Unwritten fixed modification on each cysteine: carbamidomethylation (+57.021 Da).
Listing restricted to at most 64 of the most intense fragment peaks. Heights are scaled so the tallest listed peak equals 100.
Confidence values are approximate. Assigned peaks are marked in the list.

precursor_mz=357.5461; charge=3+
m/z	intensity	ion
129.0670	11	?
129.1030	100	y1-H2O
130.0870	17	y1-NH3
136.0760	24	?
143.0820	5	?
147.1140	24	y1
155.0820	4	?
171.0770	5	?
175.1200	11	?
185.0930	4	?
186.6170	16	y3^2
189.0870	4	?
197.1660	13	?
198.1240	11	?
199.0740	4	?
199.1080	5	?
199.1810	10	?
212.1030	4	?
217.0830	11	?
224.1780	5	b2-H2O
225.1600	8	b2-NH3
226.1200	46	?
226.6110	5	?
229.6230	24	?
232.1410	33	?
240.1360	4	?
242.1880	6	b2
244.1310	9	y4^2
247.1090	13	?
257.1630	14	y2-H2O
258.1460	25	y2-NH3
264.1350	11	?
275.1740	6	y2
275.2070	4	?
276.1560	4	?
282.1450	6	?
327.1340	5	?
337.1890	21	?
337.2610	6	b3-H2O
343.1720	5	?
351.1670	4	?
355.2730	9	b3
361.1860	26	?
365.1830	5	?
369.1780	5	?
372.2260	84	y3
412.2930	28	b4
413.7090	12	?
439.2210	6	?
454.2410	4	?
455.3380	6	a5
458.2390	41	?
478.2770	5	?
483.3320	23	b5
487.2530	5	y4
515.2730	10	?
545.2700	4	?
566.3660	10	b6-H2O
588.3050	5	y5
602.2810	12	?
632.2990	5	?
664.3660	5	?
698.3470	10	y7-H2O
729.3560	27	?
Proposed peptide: KLIGATDPQK
How sure: confident, 99%
Other candidates: none in contention
Elemental formula: C47H83N13O15; Theoretical neutral mass: 1069.6132 Da; Mass error: +3.1 ppm; Residues whose order the peaks leave open: K1-L2

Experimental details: The sample was sourced from Arabidopsis thaliana. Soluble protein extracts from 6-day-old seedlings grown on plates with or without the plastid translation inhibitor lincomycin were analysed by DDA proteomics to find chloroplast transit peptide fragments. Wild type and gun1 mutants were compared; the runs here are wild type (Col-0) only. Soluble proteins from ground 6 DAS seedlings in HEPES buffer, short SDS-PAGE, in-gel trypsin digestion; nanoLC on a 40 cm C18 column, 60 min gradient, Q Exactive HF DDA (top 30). Recorded for this sample: strain: Col-0; genotype: wild type; material: seedlings (cotyledons); treatment: none (no lincomycin); time: 6 days after sowing; extract: soluble protein fraction. The proteins underwent trypsin digestion.